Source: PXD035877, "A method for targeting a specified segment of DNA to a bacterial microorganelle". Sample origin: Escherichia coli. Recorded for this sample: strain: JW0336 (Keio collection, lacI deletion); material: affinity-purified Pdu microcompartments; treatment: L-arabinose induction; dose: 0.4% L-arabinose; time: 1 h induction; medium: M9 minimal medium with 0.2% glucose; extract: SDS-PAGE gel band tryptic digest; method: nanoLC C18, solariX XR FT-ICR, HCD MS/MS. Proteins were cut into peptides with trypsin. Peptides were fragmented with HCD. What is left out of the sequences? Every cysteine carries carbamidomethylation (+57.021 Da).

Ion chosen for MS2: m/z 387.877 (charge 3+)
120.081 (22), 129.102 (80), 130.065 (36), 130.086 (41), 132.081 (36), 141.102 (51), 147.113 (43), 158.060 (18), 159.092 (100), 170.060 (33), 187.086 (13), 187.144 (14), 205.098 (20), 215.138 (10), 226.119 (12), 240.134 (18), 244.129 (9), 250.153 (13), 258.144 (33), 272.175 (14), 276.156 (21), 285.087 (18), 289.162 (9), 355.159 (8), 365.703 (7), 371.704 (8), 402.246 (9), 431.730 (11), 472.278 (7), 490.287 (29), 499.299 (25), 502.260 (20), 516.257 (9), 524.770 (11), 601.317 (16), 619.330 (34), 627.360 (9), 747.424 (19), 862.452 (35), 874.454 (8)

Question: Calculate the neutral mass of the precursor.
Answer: Multiplying (m/z − 1.00728) by 3 gives a neutral mass of 1160.609 Da.

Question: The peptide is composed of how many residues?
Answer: Its length is 9 residues.

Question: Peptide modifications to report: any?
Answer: No modification to report.

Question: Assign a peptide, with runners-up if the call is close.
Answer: LWDKETLEK (0.99)

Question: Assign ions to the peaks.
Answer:
129.102  y1-H2O
130.086  y1-NH3
147.113  y1
159.092  imm(W)
187.144  internal-TL-CO
215.138  internal-TL
244.129  internal-DK
258.144  y2-H2O
272.175  a2
276.156  y2
365.703  y6-NH3 2+
431.730  y7 2+
472.278  y4-H2O
490.287  y4
516.257  y8-NH3 2+
524.770  y8 2+
601.317  y5-H2O
619.330  y5
747.424  y6
862.452  y7

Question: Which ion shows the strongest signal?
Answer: The peak at m/z 159.092 is assigned to imm(W), which represents the immonium ion of tryptophan.

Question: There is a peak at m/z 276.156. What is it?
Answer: m/z 276.156 corresponds to y2, i.e. the last 2 residues (EK), charge 1+.

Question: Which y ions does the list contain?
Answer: y1, y2, y4, y5, y6, y7 and y8.

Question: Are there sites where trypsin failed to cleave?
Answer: Yes; the enzyme missed 1, after K4.